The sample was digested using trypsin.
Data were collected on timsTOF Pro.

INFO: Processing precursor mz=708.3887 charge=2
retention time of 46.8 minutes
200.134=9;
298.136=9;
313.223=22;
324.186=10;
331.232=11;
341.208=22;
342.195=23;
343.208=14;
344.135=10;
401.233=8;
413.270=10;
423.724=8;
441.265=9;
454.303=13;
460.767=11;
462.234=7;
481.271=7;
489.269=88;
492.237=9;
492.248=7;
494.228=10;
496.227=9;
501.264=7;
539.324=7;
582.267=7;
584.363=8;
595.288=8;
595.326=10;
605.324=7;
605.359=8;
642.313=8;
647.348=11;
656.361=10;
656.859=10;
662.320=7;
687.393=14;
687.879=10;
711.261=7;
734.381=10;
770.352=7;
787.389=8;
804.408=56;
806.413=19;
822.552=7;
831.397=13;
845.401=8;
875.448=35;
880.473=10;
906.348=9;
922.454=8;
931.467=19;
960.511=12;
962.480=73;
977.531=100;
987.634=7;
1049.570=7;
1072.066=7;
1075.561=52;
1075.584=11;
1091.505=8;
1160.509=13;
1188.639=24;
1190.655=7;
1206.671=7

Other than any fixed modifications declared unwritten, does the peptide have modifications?
No, none to report.

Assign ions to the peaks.
492.24 -> y4, 605.32 -> y5, 804.41 -> y7, 875.45 -> y8, 962.48 -> y9, 1075.58 -> y10, 1188.64 -> y11, 454.30 -> b4, 787.39 -> y7-NH3, 324.19 -> b3-NH3, 200.13 -> a2, 313.22 -> a3

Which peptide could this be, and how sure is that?
NLLLSAAQLETSR
How sure: 99%
Other candidates: none

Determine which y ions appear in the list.
y4, y5, y7, y8, y9, y10 and y11.

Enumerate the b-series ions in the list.
b4.